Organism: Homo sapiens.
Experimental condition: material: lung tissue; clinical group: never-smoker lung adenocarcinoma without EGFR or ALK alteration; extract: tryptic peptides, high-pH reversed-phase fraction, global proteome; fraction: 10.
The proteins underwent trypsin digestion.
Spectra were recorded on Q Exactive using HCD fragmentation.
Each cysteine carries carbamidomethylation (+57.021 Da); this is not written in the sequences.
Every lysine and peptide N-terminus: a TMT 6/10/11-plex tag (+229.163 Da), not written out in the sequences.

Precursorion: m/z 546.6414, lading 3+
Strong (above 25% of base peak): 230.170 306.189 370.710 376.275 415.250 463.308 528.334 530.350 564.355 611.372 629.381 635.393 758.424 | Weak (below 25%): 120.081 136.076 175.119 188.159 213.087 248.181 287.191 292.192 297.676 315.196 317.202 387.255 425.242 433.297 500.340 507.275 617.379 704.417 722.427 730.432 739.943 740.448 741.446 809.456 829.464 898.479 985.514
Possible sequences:
* GQLTEASSATSK [secure, 99%]
Modifications: only the fixed ones | Precursor mass error: -0.8 ppm | Explained intensity: 70% | Source protein: Inositol 1,4,5-trisphosphate-gated calcium channel ITPR2 (ITPR2, Q14571) | Protein positions: 1865-1876 | Protein's organism: Homo sapiens
Matched peaks: 230.170 (intact tag) | 287.191 (b1) | 376.275 (y1) | 387.255 (a2) | 415.250 (b2) | 463.308 (y2) | 500.340 (a3) | 528.334 (b3) | 564.355 (y3) | 611.372 (b4-H2O) | 617.379 (y4-H2O) | 629.381 (b4) | 635.393 (y4) | 704.417 (y5-H2O) | 722.427 (y5) | 730.432 (a5) | 758.424 (b5) | 809.456 (y6) | 829.464 (b6) | 898.479 (b7-H2O) | 985.514 (b8-H2O)